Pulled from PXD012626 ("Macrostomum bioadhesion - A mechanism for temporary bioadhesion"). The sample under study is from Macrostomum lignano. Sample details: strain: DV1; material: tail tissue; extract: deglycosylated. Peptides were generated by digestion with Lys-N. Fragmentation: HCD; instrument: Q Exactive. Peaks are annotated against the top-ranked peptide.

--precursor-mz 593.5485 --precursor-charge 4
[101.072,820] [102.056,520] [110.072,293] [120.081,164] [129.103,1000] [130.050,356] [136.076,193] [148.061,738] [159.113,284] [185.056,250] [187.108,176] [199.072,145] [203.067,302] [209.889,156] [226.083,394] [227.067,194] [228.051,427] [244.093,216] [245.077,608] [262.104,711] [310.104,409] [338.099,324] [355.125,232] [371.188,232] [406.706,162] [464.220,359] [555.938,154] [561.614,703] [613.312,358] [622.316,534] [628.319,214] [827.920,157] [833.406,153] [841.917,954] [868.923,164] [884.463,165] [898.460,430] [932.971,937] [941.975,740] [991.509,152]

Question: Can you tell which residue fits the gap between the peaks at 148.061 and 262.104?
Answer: The distance between the peaks is 114.043, which fits the residue mass of asparagine (N), 114.043.

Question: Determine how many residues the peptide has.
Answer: The peptide is 21 residues long.

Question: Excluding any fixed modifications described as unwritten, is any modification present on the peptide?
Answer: No.

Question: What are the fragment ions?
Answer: 101.072 = Q immonium; 102.056 = E immonium; 110.072 = H immonium; 120.081 = F immonium; 130.050 = y1-H2O+; 148.061 = y1+; 159.113 = int SV-CO; 187.108 = int SV; 244.093 = y2-H2O+; 245.077 = y2-NH3+; 262.104 = y2+; 371.188 = b6++; 406.706 = b7++; 464.220 = b8++; 561.614 = b15+++; 613.312 = b5+; 628.319 = b17+++; 833.406 = b15-NH3++; 841.917 = b15++; 898.460 = b16++; 932.971 = b17-H2O++; 941.975 = b17++; 991.509 = b18++

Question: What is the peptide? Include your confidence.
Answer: KFEAHQADLSGRVNELSVQNE
Match probability: 0.99

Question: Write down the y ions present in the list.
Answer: y1 and y2.

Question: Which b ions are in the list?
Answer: b5, b6, b7, b8, b15, b16, b17 and b18.

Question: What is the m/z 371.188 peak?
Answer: Ion b6++ is the peak at m/z 371.188: the first 6 residues (KFEAHQ), charge 2+.

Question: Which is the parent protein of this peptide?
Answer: Rootletin (A0A1I8IN59), residues 503 to 523; the same sequence is also encoded elsewhere (other genes: 5).